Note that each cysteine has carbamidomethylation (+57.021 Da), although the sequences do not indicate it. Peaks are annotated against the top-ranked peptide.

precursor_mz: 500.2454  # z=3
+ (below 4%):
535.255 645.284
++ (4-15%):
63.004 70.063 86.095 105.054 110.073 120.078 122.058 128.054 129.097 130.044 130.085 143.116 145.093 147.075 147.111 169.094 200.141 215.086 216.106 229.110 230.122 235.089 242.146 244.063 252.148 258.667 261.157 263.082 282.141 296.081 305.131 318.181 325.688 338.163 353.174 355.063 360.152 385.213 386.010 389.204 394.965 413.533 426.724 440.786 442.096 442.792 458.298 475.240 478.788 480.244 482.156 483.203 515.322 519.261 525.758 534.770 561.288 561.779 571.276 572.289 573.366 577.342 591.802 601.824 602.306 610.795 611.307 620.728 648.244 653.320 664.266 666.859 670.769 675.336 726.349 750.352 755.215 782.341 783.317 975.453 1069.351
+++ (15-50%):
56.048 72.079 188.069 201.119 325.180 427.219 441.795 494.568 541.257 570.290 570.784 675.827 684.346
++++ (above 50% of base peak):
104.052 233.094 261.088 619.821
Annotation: 147.111: y1; 458.298: y4; 534.770: y9^2; 570.290: y10^2; 619.821: y11^2; 684.346: y12^2; 261.088: b2; 360.152: b3; 130.085: y1-NH3; 577.342: y5-H2O; 475.240: y8-H2O^2; 525.758: y9-H2O^2; 561.288: y10-H2O^2; 561.779: y10-NH3^2; 611.307: y11-NH3^2; 675.336: y12-H2O^2; 675.827: y12-NH3^2; 233.094: a2; 494.568: precursor-NH3^3; 70.063: imm. P; 72.079: imm. V; 86.095: imm. L/I; 104.052: imm. M; 110.073: imm. H; 105.054: imm. M M+1
Peptide call: MEVATDEQHTPIK (99%)
Modifications: none; Molecular formula: C63H103N17O23S; Monoisotopic mass: 1497.7133 Da; Explained intensity: 52%; Cleavages seen: 6 of 12; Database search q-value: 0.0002; From protein: inorganic diphosphatase (L484_010420, W9QRG5); Position in protein: 112-124; Observed mass: 1497.714 Da; Order taken from the database: T5-H9, T10-I12

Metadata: Sample: Morus alba. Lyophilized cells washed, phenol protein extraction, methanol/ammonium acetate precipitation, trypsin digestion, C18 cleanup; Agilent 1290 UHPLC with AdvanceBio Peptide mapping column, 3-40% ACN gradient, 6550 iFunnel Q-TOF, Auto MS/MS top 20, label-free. Sample conditions: material: suspension culture cells; extract: total protein, phenol extraction, tryptic digest. Digest: trypsin. Note that the data were acquired on 6550 iFunnel Q-TOF LC/MS with CID fragmentation.